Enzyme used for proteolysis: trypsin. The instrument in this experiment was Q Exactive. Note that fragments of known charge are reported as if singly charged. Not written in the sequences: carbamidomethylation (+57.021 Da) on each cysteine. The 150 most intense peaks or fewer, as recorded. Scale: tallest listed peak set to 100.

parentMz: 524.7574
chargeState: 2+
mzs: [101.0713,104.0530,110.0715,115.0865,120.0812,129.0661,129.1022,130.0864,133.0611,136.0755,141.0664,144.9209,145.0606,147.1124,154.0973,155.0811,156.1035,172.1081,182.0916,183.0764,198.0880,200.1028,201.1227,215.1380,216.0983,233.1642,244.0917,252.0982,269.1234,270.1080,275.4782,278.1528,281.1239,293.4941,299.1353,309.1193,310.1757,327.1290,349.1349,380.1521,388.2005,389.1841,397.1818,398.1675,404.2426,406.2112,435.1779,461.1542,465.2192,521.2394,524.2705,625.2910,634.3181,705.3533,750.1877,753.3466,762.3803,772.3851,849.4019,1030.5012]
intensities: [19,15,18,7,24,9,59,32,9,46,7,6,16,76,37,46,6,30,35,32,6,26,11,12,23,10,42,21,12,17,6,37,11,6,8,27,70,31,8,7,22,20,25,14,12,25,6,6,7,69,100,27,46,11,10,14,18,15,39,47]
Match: QASGALDQMK (confidence 0.99)
Molecular formula: C42H73N13O16S
Theoretical neutral mass: 1047.5019 Da
Observed mass: 1047.500 Da
Order not shown by the fragments: Q1-A2
Marked peaks: 147.1124 y(1)+; 278.1528 y(2)+; 406.2112 y(3)+; 521.2394 y(4)+; 634.3181 y(5)+; 705.3533 y(6)+; 762.3803 y(7)+; 200.1028 b(2)+; 129.1022 y(1)-H2O+; 130.0864 y(1)-NH3+; 388.2005 y(3)-H2O+; 389.1841 y(3)-NH3+; 182.0916 b(2)-H2O+; 183.0764 b(2)-NH3+; 269.1234 b(3)-H2O+; 270.1080 b(3)-NH3+; 327.1290 b(4)-NH3+; 397.1818 b(5)-H2O+; 398.1675 b(5)-NH3+; 625.2910 b(7)-H2O+; 753.3466 b(8)-H2O+; 101.0713 a(1)+; 172.1081 a(2)+; 129.0661 int. GA; 145.0606 int. SG; 198.0880 int. ASG-H2O; 216.0983 int. ASG; 244.0917 int. DQ; 104.0530 immonium M